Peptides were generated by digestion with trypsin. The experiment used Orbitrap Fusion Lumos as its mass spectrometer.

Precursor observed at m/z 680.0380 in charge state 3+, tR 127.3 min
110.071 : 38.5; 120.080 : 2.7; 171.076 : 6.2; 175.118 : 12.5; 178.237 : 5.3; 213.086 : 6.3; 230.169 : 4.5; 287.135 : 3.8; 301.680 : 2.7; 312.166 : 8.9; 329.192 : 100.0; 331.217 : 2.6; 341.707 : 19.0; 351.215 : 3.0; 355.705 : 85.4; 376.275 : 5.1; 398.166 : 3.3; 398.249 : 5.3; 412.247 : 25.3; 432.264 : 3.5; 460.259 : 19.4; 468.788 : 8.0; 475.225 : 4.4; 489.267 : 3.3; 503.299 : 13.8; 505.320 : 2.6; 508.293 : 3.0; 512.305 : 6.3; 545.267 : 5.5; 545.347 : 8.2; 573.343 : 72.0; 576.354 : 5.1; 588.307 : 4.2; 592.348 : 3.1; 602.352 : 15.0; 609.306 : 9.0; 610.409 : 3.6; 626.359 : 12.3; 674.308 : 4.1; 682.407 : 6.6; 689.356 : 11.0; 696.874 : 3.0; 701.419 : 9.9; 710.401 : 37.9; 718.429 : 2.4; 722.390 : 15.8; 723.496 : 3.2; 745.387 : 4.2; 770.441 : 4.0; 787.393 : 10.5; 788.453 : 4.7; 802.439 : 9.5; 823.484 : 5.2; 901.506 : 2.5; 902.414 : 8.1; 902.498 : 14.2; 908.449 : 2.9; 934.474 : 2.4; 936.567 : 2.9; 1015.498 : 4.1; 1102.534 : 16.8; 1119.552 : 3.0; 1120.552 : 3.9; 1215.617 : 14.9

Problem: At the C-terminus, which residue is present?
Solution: Arginine, symbol R.

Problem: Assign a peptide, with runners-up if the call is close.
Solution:
#1 [+229.1629]-TELHILSLDLETDPGR	near certain, 99%

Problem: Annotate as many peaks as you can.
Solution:
imm H	110.071
y1	175.118
internal-DP	213.086
whole tag	230.169
y3-NH3	312.166
y3	329.192
b1	331.217
b4++	355.705
b5++	412.247
a2	432.264
b2	460.259
b6++	468.788
b7-H2O++	503.299
b7++	512.305
y5	545.267
a3	545.347
b3	573.343
b9++	626.359
y6	674.308
a4	682.407
b4	710.401
y7	787.393
b5	823.484
y8	902.414
b6	936.567
y9	1015.498
y10	1102.534
y11	1215.617

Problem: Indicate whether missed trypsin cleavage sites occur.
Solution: No missed sites.

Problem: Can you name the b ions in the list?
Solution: b1, b2, b3, b4, b5, b6, b7 and b9.

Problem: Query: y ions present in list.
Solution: y1, y3, y5, y6, y7, y8, y9, y10 and y11.

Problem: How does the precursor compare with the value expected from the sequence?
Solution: The theoretical m/z is 680.0388, which gives an error of -1.2 ppm.